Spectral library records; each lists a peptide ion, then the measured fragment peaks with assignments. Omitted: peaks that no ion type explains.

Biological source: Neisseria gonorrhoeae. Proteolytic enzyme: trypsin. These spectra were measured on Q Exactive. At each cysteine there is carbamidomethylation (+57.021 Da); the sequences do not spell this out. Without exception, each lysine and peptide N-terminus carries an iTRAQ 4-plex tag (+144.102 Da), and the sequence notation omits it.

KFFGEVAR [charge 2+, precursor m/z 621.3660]
1241.724/10000 precursor,1067.614/215 b7,996.574/919 b6
897.509/2820 b5,869.514/996 a5,825.424/2032 y7
768.465/497 b4,711.442/309 b3,678.356/609 y6
564.375/187 b2,536.382/189 a2,531.289/417 y5
417.306/196 b1,345.225/509 y3,334.141/144 internal FGE
246.156/372 y2,229.130/221 y2-NH3,175.119/1172 y1
158.093/292 y1-NH3,145.109/377 cleaved tag,120.081/162 F immonium
112.087/113 R-NH3 immonium
Est. probability: 99%

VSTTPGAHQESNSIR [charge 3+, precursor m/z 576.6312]
1727.875/2971 precursor,1195.581/7026 y11,1178.557/1577 y11-NH3
1098.535/1172 y10,1041.504/753 y9,970.470/4932 y8
895.472/1231 b8,867.477/690 a8,833.410/10000 y7
816.387/3022 y7-NH3,815.398/933 y7-H2O,758.415/2927 b7
730.422/907 a7,705.352/6367 y6,687.377/2571 b6
648.820/275 y12^2+,559.283/363 y5-NH3,533.305/3733 b4
515.295/2720 b4-H2O,512.269/481 b9^2+,505.310/537 a4
491.233/348 internal PGAHQ,489.277/1700 y4,471.267/1121 y4-H2O
432.257/1445 b3,414.246/1476 b3-H2O,408.202/300 y7-H2O^2+
375.234/417 y3,363.178/398 internal PGAH,331.210/464 b2
288.203/349 y2,271.176/271 y2-NH3,266.125/872 internal HQ
244.178/1302 b1,226.118/470 internal PGA,216.183/1127 a1
209.103/456 internal AH,202.082/287 internal SN,175.119/1970 y1
158.092/372 y1-NH3,155.081/406 internal PG,145.109/2639 cleaved tag
110.072/6675 H immonium
Est. probability: 99%

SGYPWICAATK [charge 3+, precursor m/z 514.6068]
848.443/520 b6,820.451/276 a6,807.451/402 y6
735.358/3843 b5,707.363/4031 a5,694.367/3167 y5
676.358/481 y5-H2O,549.279/1549 b4,534.338/2598 y4
516.326/260 y4-H2O,463.300/3337 y3,452.227/10000 b3
445.290/471 y3-H2O,424.232/5381 a3,392.263/3525 y2
374.254/268 y2-H2O,303.112/511 internal CAA,291.215/3367 y1
289.163/715 b2,284.139/697 internal PW,256.144/359 internal PW-CO
232.141/339 b1,232.075/505 internal CA,204.080/837 internal CA-CO
159.092/1022 W immonium,145.109/682 cleaved tag,136.076/254 Y immonium
133.043/838 C(cam) immonium
Est. probability: 99%

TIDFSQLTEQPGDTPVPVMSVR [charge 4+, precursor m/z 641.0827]
1254.659/996 y12,1157.600/423 y11,1050.557/713 b8
1032.543/875 b8-H2O,985.552/644 y9,968.519/851 y9-NH3
949.514/1058 b7,884.503/2756 y8,836.427/3223 b6
818.418/2260 b6-H2O,708.370/871 b5,688.381/10000 y6
671.357/620 y6-NH3,621.337/2378 b4,593.338/690 a4
591.332/1344 y5,492.260/2488 y4,474.269/4585 b3
371.156/1133 internal PGDT,361.220/416 y3,359.241/553 b2
344.193/381 y3-NH3,270.108/1738 internal PGD,246.157/533 b1
231.097/341 internal TE,218.163/336 a1,197.129/1238 internal PV
175.119/971 y1,169.134/1825 internal PV-CO,155.082/384 internal PG
145.109/724 cleaved tag,120.081/2542 F immonium
Est. probability: 99%

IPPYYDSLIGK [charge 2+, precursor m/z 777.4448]
1296.698/10000 y10,1278.690/302 y10-H2O,1199.644/2415 y9
1181.633/121 y9-H2O,1102.589/981 y8,939.527/1643 y7
739.325/225 internal PYYDSL,723.300/218 internal PPYYDS,661.437/1608 y5
636.267/829 internal PPYYD,626.248/113 internal PYYDS,574.404/564 y4
539.214/562 internal PYYD,521.240/372 internal PPYY,461.321/1414 y3
424.187/161 internal PYY,366.130/141 internal YDS,358.176/499 internal PPY
348.236/2220 y2,291.215/670 y1,261.124/591 internal PY
258.194/337 b1,233.128/931 internal PY-CO,230.199/377 a1
195.113/131 internal PP,167.118/102 internal PP-CO,145.109/1488 cleaved tag
136.076/602 Y immonium
Est. probability: 99%